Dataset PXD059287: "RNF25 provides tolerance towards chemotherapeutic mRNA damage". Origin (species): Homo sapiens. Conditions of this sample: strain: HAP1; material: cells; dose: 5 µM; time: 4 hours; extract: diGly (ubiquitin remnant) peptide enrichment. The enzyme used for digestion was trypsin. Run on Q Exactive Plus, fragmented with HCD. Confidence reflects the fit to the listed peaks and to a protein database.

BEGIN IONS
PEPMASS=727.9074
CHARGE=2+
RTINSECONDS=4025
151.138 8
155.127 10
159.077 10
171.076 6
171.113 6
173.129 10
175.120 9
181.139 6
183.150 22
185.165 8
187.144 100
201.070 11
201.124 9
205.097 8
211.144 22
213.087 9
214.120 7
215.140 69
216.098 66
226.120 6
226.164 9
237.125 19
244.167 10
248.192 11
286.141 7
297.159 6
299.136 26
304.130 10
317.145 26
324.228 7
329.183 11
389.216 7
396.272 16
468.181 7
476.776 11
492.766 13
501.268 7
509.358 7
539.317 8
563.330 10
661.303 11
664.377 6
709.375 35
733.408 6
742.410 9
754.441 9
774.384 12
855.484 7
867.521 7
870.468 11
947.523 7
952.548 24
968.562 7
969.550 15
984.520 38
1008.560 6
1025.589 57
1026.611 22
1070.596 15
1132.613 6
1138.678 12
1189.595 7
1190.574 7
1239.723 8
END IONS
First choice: TNTIGTLNMLGLAK(+8.01) - 99%
Elemental formula: C56[13C]6H111N15[15N]2O20S
Share of listed intensity explained: 28%
Cleavages seen: 10 of 13
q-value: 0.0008
From protein: UDP-glucuronic acid decarboxylase 1 (UXS1, Q8NBZ7)
Position in protein: 178-191
Organism: Homo sapiens
Neutral mass: 1453.800 Da
Explained peaks:
* 155.127 = y1 +K(+8.01)
* 226.164 = y2 +A
* 396.272 = y4 +GL
* 509.358 = y5 +L
* 754.441 = y7 +NM
* 867.521 = y8 +L
* 968.562 = y9 +T
* 1025.589 = y10 +G
* 1138.678 = y11 +I
* 1239.723 = y12 +T
* 216.098 = b2 +TN
* 317.145 = b3 +T
* 1008.560 = y10-NH3
* 299.136 = b3-H2O
* 329.183 = internal NTI